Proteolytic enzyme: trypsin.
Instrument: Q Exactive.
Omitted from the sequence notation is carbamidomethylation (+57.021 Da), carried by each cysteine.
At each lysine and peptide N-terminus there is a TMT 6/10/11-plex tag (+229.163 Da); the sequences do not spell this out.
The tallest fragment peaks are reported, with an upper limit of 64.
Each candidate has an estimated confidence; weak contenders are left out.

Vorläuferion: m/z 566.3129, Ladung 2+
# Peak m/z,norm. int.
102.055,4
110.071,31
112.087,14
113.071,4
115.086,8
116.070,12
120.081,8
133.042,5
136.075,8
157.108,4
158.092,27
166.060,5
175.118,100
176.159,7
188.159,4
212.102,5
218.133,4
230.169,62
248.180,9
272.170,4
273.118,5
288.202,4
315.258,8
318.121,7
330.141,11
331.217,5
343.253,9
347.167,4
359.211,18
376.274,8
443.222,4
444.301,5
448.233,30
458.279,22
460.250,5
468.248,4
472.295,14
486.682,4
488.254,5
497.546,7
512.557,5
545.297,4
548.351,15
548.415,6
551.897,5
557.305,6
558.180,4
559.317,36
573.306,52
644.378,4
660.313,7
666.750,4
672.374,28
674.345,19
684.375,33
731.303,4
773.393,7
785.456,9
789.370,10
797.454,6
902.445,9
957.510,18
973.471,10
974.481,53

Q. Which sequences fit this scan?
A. IDDVIGDR
Probability correct: 99%

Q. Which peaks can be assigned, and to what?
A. 112.087 (imm. R-NH3), 157.108 (y1-H2O), 158.092 (y1-NH3), 175.118 (y1), 230.169 (intact tag), 273.118 (y2-NH3), 315.258 (a1), 330.141 (y3-NH3), 343.253 (b1), 347.167 (y3), 443.222 (y4-NH3), 458.279 (b2), 460.250 (y4), 557.305 (prec-H2O++), 559.317 (y5), 573.306 (b3), 644.378 (a4), 672.374 (b4), 674.345 (y6), 785.456 (b5), 789.370 (y7), 957.510 (b7)

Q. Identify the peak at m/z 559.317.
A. m/z 559.317 = y5; the last 5 residues (VIGDR), charge 1+.

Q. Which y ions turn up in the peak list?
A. y1, y3, y4, y5, y6 and y7.